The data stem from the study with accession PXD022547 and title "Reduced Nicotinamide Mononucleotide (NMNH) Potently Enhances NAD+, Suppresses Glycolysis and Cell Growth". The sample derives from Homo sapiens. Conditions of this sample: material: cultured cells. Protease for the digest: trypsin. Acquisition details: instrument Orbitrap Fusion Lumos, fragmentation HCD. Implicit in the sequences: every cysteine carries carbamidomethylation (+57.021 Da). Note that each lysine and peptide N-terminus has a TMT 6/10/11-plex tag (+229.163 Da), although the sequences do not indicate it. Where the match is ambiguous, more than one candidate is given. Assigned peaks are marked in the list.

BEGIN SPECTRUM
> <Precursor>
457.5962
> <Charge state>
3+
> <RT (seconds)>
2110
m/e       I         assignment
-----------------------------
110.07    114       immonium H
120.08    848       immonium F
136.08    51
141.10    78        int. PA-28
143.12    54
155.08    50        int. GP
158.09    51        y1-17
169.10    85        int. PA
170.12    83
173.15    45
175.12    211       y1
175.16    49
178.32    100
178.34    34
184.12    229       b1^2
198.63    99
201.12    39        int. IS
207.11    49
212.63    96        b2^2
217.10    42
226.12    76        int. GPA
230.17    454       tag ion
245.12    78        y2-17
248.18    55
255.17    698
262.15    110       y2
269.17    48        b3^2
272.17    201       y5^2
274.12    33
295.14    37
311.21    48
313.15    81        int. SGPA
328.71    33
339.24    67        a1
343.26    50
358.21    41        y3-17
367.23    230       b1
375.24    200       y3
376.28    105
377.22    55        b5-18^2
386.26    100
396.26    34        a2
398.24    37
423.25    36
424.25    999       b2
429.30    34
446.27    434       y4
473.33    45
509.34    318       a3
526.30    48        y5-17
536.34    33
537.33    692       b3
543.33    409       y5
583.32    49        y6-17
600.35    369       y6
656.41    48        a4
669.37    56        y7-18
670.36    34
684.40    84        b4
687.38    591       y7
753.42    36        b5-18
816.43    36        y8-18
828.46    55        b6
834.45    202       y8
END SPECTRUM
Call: HGIFSGPAISR
Estimated probability: 99%
Formula: C59[13C]4H100N17[15N]O16 | Calculated monoisotopic mass: 1369.7669 Da | Error: -0.1 ppm | Observed mass: 1369.767 Da | Cleavage: one end was not made by the enzyme | Order not shown by the fragments: none